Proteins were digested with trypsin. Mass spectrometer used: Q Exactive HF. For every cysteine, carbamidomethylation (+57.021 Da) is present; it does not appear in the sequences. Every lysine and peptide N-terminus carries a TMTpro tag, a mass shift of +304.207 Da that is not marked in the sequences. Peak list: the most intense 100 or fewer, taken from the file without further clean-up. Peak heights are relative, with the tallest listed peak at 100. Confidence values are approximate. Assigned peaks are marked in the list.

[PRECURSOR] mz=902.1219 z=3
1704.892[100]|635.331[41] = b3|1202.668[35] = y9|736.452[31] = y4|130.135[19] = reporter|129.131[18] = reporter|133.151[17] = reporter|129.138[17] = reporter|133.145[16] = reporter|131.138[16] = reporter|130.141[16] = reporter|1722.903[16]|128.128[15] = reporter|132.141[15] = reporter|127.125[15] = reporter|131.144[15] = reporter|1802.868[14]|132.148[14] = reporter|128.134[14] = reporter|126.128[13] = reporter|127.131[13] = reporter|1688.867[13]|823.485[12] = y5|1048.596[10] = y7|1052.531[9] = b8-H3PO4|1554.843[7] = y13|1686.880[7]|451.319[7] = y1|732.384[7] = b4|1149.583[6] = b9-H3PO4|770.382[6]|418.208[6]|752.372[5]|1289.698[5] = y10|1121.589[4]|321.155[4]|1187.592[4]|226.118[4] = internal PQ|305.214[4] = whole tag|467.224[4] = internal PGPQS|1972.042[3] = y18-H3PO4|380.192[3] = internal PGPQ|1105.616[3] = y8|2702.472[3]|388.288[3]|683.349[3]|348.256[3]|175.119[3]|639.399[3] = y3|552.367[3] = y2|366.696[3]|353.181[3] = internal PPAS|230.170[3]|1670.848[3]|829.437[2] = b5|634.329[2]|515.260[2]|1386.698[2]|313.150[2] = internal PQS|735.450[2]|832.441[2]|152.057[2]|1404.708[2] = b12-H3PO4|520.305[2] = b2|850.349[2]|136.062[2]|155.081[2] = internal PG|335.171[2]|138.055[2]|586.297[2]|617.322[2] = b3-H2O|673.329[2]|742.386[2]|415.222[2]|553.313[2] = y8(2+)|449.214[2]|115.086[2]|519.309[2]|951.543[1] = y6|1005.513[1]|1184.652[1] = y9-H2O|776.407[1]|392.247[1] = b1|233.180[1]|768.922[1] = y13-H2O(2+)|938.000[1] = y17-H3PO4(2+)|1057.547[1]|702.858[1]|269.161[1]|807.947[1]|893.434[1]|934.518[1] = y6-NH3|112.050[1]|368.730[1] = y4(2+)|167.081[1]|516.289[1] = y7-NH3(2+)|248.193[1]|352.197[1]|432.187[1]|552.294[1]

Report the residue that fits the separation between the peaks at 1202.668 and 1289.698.
The interval measures 87.030 and matches serine (S), residue mass 87.032.

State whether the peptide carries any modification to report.
Yes. On the peptide: phosphorylation on S8.

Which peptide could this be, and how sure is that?
SQDPPPGS(ph)PPASPGPQSPSTK
Assignment confidence: 99%

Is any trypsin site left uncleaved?
Missed cleavages: none.

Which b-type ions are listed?
b1, b2, b3, b4 and b5.

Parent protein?
Ral guanine nucleotide dissociation stimulator like 3 (Ralgdsl3, A0ABK0LCF5), residues 612 to 632.

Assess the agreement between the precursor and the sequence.
Against the calculated m/z of 902.1207, the error is +1.3 ppm.